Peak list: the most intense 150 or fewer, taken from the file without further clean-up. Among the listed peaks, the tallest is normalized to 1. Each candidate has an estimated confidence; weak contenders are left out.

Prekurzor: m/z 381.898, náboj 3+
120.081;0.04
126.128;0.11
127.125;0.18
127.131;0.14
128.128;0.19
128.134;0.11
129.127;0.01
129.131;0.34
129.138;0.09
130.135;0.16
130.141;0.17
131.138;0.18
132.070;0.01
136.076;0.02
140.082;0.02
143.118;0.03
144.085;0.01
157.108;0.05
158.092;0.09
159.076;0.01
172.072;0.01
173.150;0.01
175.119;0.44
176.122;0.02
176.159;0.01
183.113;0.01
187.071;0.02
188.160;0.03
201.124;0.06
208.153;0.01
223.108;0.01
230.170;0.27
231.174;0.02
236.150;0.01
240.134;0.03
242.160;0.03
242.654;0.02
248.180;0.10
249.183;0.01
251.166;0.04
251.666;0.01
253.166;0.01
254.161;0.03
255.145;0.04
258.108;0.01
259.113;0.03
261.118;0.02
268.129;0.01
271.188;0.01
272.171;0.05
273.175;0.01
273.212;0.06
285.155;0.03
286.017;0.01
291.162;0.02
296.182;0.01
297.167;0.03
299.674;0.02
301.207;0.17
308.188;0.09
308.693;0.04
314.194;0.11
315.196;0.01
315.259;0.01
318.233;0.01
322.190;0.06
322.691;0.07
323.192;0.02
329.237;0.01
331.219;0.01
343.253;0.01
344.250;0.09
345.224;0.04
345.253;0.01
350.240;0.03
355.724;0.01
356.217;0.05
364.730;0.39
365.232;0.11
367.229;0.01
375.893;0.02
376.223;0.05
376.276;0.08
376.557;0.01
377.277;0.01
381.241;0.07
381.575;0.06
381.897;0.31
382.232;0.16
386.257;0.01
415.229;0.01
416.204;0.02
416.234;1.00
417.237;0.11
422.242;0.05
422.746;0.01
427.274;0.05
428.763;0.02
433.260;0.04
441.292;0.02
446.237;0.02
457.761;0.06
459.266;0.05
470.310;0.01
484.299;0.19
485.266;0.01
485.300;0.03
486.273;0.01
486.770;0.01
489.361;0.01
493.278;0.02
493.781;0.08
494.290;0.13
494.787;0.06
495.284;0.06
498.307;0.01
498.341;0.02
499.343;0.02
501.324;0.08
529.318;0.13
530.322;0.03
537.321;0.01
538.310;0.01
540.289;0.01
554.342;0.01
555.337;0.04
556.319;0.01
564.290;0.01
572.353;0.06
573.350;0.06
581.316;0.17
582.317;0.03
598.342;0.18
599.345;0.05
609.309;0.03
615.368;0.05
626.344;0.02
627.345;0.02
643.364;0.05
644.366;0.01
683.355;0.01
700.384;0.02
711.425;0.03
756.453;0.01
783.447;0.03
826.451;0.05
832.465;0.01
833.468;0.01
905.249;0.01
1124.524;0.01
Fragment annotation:
* 126.128 = reporter ion
* 127.125 = reporter ion
* 127.131 = reporter ion
* 128.128 = reporter ion
* 128.134 = reporter ion
* 129.127 = reporter ion
* 129.131 = reporter ion
* 129.138 = reporter ion
* 130.135 = reporter ion
* 130.141 = reporter ion
* 131.138 = reporter ion
* 157.108 = y1-H2O
* 158.092 = y1-NH3
* 172.072 = internal NG
* 175.119 = y1
* 176.122 = y1+i
* 230.170 = cleaved tag
* 231.174 = cleaved tag+i
* 242.654 = y4-NH3^2
* 251.166 = y4^2
* 251.666 = y4^2+i
* 273.212 = a1
* 285.155 = internal ING
* 299.674 = y5-NH3^2
* 301.207 = b1
* 308.188 = y5^2
* 314.194 = y2-NH3
* 315.196 = y2-NH3+i
* 331.219 = y2
* 356.217 = y6-NH3^2
* 364.730 = y6^2
* 365.232 = y6^2+i
* 375.893 = parent-H2O^3
* 376.223 = parent-NH3^3
* 376.557 = parent-NH3^3+i
* 381.897 = parent^3
* 382.232 = parent^3+i
* 416.234 = b2
* 417.237 = b2+i
* 422.242 = y7^2
* 422.746 = y7^2+i
* 427.274 = y3-NH3
* 484.299 = y4-NH3
* 485.300 = y4-NH3+i
* 501.324 = y4
* 529.318 = b3
* 530.322 = b3+i
* 598.342 = y5-NH3
* 599.345 = y5-NH3+i
* 615.368 = y5
* 643.364 = b4
* 644.366 = b4+i
* 683.355 = b5-NH3
* 700.384 = b5
* 711.425 = y6-NH3
* 826.451 = y7-NH3
Candidate: (+229.16)-ADINGLRR (85%); (+229.16)-ADLNGLRR (10%)
Mods: a TMT 6/10/11-plex tag on the N-terminus | Formula: C45[13C]4H87N16[15N]O14 | Monoisotopic mass: 1142.6723 Da | Observed mass: 1142.672 Da | Specificity: one end was not made by the enzyme

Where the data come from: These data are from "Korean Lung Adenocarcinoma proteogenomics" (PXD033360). Species: Homo sapiens. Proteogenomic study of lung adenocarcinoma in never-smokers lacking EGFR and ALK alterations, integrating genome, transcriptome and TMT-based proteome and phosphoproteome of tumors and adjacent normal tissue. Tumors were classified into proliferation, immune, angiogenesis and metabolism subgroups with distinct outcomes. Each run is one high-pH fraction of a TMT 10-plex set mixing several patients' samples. Experimental condition: material: lung tissue; clinical group: never-smoker lung adenocarcinoma without EGFR or ALK alteration; extract: tryptic peptides, high-pH reversed-phase fraction, global proteome; fraction: 14. Enzyme used for proteolysis: trypsin. Spectra were acquired by HCD fragmentation; the instrument was Q Exactive.